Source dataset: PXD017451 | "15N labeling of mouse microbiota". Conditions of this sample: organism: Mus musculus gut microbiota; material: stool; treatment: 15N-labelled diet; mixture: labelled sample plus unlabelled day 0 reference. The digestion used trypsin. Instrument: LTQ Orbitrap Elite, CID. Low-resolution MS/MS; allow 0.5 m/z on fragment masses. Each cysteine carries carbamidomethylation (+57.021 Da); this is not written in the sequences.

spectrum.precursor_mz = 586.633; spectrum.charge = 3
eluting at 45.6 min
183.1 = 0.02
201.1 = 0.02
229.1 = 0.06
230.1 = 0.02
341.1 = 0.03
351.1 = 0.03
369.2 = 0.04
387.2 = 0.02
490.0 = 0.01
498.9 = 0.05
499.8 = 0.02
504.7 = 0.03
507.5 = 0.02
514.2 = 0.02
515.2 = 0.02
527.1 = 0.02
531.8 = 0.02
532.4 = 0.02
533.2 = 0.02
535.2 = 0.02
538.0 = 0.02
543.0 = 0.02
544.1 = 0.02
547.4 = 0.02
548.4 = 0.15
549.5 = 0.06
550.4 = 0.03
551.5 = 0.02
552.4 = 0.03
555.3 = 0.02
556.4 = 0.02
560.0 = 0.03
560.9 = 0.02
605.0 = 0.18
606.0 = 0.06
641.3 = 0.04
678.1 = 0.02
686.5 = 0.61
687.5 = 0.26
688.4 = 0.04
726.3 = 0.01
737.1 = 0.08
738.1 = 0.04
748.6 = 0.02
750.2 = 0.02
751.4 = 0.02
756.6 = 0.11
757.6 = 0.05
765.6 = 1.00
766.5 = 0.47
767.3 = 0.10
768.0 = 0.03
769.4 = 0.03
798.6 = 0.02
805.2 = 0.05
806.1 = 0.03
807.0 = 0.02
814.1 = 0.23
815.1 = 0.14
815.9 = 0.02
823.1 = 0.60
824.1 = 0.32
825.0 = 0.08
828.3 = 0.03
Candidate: IDGTYIVNLQNDQHK - 99%
Molecular formula: C76H120N22O26
Monoisotopic mass: 1756.8744 Da
Marked peaks:
| m/z | ion |
|---|---|
| 229.1 | b2 |
| 369.2 | b4-18 |
| 387.2 | b4 |
| 498.9 | y8^2+ |
| 548.4 | y9^2+ |
| 605.0 | y10^2+ |
| 641.3 | y5 |
| 686.5 | y11^2+ |
| 737.1 | y12^2+ |
| 756.6 | y13-18^2+ |
| 765.6 | y13^2+ |
| 769.4 | y6 |
| 814.1 | y14-18^2+ |
| 823.1 | y14^2+ |